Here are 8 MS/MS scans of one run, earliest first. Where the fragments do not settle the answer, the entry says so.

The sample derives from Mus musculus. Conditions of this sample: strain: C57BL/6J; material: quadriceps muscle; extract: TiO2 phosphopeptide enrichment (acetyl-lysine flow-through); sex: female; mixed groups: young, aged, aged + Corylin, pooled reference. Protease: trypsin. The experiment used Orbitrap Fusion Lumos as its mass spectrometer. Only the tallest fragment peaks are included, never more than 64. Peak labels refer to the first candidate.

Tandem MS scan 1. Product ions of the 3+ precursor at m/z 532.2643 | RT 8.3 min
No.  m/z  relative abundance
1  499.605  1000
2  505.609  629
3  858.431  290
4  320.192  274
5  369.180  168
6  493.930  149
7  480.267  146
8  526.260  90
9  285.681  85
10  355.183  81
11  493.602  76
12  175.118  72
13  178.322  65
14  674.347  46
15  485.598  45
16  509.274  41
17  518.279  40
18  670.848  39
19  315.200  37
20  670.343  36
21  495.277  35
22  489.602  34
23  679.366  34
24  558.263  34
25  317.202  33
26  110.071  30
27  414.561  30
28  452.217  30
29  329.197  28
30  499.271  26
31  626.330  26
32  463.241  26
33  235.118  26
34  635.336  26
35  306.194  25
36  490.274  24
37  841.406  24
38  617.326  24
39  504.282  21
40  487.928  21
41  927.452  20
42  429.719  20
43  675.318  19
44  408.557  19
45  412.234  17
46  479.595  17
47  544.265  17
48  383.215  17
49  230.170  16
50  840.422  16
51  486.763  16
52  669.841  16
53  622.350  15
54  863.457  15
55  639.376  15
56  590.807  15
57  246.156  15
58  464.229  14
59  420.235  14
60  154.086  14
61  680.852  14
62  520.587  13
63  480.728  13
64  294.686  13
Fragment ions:
175.12 → y1
246.16 → y2
383.22 → y3
480.27 → y4
617.33 → y5
674.35 → y6
858.43 → y8
429.72 → y8(2+)
317.20 → b1
285.68 → b3(2+)
369.18 → b4(2+)
558.26 → b8(2+)
675.32 → b10(2+)
463.24 → y4-17
840.42 → y8-18
841.41 → y8-17
927.45 → y9-98
464.23 → y9-98(2+)
590.81 → y11-98(2+)
639.38 → b4-98
320.19 → b4-98(2+)
412.23 → b6-98(2+)
452.22 → b6-18(2+)
480.73 → b7-18(2+)
509.27 → b8-98(2+)
626.33 → b10-98(2+)
499.61 → p-98(3+)
526.26 → p-18(3+)
235.12 → int HP
110.07 → immonium H
230.17 → cleaved tag
Sequence: [+229.1629]-SPRS[+79.9663]PSGHPHAR
How sure: firm
Monoisotopic mass: 1593.7728 Da; Precursor mass error: -1.1 ppm; Measured neutral mass: 1593.771 Da; Order taken from the database: P2-R3, P5-S6

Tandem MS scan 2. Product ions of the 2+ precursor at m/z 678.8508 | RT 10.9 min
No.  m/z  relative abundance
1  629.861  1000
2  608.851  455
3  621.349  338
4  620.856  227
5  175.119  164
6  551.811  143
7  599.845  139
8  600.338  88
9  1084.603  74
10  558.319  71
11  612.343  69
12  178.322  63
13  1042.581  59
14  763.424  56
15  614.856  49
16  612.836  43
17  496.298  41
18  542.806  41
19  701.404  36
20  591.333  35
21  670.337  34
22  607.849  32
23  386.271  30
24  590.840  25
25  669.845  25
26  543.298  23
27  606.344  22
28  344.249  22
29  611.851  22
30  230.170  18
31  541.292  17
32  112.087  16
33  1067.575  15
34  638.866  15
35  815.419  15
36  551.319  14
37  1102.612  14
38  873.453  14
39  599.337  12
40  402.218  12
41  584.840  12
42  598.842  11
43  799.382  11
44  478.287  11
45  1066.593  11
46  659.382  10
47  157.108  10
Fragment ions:
175.12 → y1
799.38 → y6
386.27 → b1
558.32 → b3
157.11 → y1-18
701.40 → y6-98
873.45 → y8-98
541.29 → b3-17
815.42 → b6-98
1084.60 → b8-98
542.81 → b8-98(2+)
629.86 → p-98(2+)
669.85 → p-18(2+)
670.34 → p-17(2+)
112.09 → immonium R-17
230.17 → cleaved tag
Sequence: [+229.1629]-RGDTSS[+79.9663]LRR
How sure: tentative
Next best: [+229.1629]-RGDTS[+79.9663]SLRR (speculative); [+229.1629]-RGDT[+79.9663]SSLRR (speculative)
The peaks do not settle the modification site.
Measured neutral mass: 1355.687 Da

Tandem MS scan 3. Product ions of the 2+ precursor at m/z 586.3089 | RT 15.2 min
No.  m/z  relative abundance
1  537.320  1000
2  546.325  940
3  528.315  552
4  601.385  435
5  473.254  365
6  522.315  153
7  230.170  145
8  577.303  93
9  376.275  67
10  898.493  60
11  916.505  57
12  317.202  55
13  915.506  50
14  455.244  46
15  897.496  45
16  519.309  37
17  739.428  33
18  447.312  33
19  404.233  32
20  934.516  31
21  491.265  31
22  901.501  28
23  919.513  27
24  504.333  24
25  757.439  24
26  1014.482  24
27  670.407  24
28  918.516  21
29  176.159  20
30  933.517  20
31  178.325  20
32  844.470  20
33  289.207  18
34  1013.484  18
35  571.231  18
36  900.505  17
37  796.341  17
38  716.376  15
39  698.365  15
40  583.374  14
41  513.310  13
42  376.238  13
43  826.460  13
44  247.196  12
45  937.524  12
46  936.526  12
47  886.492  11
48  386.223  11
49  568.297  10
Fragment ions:
376.28 → y1
447.31 → y2
504.33 → y3
601.39 → y4
317.20 → b1
404.23 → b2
571.23 → b3
796.34 → b6
583.37 → y4-18
670.41 → y5-98
757.44 → y6-98
386.22 → b2-18
473.25 → b3-98
698.37 → b6-98
289.21 → a1
376.24 → a2
537.32 → p-98(2+)
577.30 → p-18(2+)
230.17 → cleaved tag
Sequence: [+229.1629]-SSS[+79.9663]PGAK[+229.1629]
How sure: firm
Monoisotopic mass: 1170.6051 Da; Precursor mass error: -1.6 ppm; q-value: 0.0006; Measured neutral mass: 1170.603 Da; Order taken from the database: none

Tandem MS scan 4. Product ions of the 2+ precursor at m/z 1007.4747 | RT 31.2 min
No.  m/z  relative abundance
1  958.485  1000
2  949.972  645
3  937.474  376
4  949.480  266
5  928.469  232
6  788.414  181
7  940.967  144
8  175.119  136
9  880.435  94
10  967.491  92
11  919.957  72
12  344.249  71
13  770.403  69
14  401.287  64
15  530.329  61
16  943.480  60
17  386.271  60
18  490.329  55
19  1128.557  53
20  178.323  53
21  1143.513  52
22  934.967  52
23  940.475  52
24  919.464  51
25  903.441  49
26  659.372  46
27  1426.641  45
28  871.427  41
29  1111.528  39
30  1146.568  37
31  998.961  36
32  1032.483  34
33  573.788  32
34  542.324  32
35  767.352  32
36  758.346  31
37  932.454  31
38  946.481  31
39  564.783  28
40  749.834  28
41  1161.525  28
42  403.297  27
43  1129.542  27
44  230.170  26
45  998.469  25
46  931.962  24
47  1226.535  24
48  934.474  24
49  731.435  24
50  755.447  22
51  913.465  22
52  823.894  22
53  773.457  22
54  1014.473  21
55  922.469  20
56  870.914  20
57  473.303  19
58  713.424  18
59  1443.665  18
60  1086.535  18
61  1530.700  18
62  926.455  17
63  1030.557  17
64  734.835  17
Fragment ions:
175.12 → y1
401.29 → y3
530.33 → y4
659.37 → y5
788.41 → y6
903.44 → y7
1032.48 → y8
1161.53 → y9
386.27 → b1
473.30 → b2
1226.54 → b8
770.40 → y6-18
1014.47 → y8-18
1143.51 → y9-18
1443.67 → y12-98
1530.70 → y13-98
542.32 → b3-98
755.45 → b5-98
1128.56 → b8-98
564.78 → b8-98(2+)
758.35 → b11-98(2+)
871.43 → b13-98(2+)
958.49 → p-98(2+)
998.47 → p-18(2+)
998.96 → p-17(2+)
230.17 → cleaved tag
Sequence: [+229.1629]-RSS[+79.9663]GREEDEEELLR
How sure: firm
Monoisotopic mass: 2012.9367 Da; Precursor mass error: -0.9 ppm; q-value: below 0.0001; Measured neutral mass: 2012.935 Da; Order taken from the database: S3-R5

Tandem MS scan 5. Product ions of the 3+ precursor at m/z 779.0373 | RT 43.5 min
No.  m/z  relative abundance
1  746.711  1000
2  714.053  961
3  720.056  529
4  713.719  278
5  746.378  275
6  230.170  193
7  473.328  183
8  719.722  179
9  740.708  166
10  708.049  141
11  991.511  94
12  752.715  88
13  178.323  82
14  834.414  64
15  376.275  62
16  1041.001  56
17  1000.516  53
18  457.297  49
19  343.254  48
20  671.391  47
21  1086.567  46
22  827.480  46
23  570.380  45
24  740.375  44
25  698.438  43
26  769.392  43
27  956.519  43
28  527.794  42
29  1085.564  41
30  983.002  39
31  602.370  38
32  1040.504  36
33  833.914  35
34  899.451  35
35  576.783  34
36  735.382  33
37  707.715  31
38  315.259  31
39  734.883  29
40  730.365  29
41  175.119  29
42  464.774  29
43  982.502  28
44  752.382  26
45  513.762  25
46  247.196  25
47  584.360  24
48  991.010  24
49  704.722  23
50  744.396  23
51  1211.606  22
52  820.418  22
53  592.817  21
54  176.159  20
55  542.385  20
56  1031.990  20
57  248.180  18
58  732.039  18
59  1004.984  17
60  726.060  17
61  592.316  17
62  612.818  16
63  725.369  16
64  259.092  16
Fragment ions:
376.28 → y1
473.33 → y2
602.37 → y3
513.76 → y6(2+)
343.25 → b1
457.30 → b2
570.38 → b3
698.44 → b4
827.48 → b5
956.52 → b6
1085.56 → b7
584.36 → y3-18
671.39 → y4-98
464.77 → y6-98(2+)
576.78 → y8-98(2+)
1211.61 → b9-98
734.88 → b11-98(2+)
315.26 → a1
542.39 → a3
746.38 → p-98(3+)
230.17 → cleaved tag
735.38 → b11-98(2+) M+1
1086.57 → b7 M+1
Sequence: [+229.1629]-LNLQEEEGS[+79.9663]TRS[+79.9663]EPK[+229.1629]
How sure: good
Monoisotopic mass: 2334.0911 Da; Precursor mass error: -0.5 ppm; Measured neutral mass: 2334.090 Da; Order taken from the database: G8-S9, T10-S12

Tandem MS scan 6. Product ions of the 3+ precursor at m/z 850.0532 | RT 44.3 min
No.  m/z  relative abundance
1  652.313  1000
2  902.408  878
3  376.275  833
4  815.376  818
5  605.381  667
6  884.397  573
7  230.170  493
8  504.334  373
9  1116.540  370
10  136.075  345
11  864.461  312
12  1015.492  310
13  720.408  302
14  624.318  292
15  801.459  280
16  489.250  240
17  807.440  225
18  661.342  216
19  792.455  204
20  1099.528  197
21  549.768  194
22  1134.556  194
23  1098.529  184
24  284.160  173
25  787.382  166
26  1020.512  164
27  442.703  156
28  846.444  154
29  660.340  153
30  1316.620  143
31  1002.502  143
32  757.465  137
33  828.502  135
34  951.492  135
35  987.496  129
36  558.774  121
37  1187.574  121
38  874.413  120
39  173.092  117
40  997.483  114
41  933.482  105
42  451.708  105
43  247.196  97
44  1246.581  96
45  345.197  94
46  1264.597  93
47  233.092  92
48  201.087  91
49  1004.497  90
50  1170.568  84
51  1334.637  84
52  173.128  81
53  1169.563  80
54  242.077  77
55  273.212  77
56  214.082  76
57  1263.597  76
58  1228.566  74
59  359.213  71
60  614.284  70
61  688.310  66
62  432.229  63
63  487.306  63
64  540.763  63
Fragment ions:
376.28 → y1
504.33 → y2
605.38 → y3
720.41 → y4
807.44 → y5
864.46 → y6
951.49 → y7
345.20 → b1
432.23 → b2
489.25 → b3
652.31 → b4
815.38 → b5
902.41 → b6
1015.49 → b7
1116.54 → b8
1187.57 → b9
1316.62 → b10
487.31 → y2-17
846.44 → y6-18
933.48 → y7-18
1020.51 → y8-98
1134.56 → y9-98
1263.60 → y10-98
1334.64 → y11-98
884.40 → b6-18
997.48 → b7-18
1098.53 → b8-18
1169.56 → b9-18
624.32 → a4
787.38 → a5
874.41 → a6
987.50 → a7
173.09 → int TA
201.09 → int AE
136.08 → immonium Y
230.17 → cleaved tag
1099.53 → b8-18 M+1
1170.57 → b9-18 M+1
1264.60 → y10-98 M+1
Sequence: [+229.1629]-DSGYYSLTAENS[+79.9663]SGSDTQK[+229.1629]
How sure: good
Next best: [+229.1629]-DSGYYSLTAENSS[+79.9663]GSDTQK[+229.1629] (speculative)
The peaks do not settle the modification site.
Monoisotopic mass: 2547.1420 Da; Precursor mass error: -1.6 ppm; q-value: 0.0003; Measured neutral mass: 2547.138 Da; Order taken from the database: N11-S12

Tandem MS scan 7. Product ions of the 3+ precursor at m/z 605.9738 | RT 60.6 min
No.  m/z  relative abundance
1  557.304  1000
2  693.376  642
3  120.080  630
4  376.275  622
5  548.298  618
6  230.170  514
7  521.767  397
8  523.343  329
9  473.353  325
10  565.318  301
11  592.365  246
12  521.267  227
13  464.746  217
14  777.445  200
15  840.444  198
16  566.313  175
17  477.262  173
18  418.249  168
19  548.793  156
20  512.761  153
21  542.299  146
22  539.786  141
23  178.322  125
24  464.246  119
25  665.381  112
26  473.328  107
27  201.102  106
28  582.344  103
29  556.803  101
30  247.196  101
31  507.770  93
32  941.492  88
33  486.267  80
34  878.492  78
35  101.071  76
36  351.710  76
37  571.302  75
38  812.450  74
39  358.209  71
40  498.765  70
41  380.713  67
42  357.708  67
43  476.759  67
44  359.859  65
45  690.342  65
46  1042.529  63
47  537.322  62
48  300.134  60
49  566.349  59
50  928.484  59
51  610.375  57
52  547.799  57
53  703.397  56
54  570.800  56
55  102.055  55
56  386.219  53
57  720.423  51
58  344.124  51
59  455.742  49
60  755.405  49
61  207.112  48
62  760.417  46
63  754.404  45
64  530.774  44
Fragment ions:
376.28 → y1
523.34 → y2
690.34 → y3
418.25 → b2
565.32 → b3
693.38 → b4
840.44 → b5
941.49 → b6
592.37 → y3-98
720.42 → y4-98
777.45 → y5-98
878.49 → y6-98
537.32 → a3
665.38 → a4
812.45 → a5
101.07 → immonium Q
120.08 → immonium F
230.17 → cleaved tag
Sequence: [+229.1629]-TSFQFTGQS[+79.9663]FK[+229.1629]
How sure: firm
Monoisotopic mass: 1814.9010 Da; Precursor mass error: -0.8 ppm; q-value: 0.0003; Measured neutral mass: 1814.900 Da; Order taken from the database: T1-S2, G7-Q8

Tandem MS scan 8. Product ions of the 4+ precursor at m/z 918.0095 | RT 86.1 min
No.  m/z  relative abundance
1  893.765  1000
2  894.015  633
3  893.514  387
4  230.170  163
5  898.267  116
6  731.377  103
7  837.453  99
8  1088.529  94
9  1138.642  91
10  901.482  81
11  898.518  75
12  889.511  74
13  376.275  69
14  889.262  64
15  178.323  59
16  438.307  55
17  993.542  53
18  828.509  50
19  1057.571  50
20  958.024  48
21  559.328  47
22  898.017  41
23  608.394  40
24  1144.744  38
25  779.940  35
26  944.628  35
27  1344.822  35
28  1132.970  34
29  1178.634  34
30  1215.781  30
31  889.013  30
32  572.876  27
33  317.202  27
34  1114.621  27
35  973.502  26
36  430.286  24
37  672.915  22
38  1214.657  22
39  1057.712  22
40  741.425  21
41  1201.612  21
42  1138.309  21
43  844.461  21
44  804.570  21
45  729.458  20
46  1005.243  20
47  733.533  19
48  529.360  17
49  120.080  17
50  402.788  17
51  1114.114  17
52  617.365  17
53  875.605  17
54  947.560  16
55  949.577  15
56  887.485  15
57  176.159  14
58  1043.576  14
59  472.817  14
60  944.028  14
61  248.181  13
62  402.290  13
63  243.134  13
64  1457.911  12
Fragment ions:
376.28 → y1
733.53 → y2
804.57 → y3
402.79 → y3(2+)
875.61 → y4
438.31 → y4(2+)
317.20 → b1
430.29 → b2
559.33 → b3
731.38 → b5
844.46 → b6
973.50 → b7
1088.53 → b8
1201.61 → b9
779.94 → b10(2+)
837.45 → b11(2+)
901.48 → b12(2+)
958.02 → b13(2+)
993.54 → b14(2+)
1057.57 → b15(2+)
1114.11 → b16(2+)
1178.63 → b17(2+)
944.63 → y5-98
472.82 → y5-98(2+)
1057.71 → y6-98
529.36 → y6-98(2+)
1144.74 → y7-98
572.88 → y7-98(2+)
1215.78 → y8-98
608.39 → y8-98(2+)
1344.82 → y9-98
672.92 → y9-98(2+)
1457.91 → y10-98
729.46 → y10-98(2+)
949.58 → y14-98(2+)
402.29 → a2
893.51 → p-98(4+)
243.13 → int LE
230.17 → cleaved tag
893.77 → p-98(4+) M+1
894.02 → p-98(4+) M+2
1114.62 → b16(2+) M+1
Sequence: [+229.1629]-SLEGDLEDLK[+229.1629]DQIAQLEASLS[+79.9663]AAK[+229.1629]K[+229.1629]
How sure: firm
Monoisotopic mass: 3668.0097 Da; Precursor mass error: -0.2 ppm; Measured neutral mass: 3668.009 Da; Order taken from the database: G4-D5, A18-S21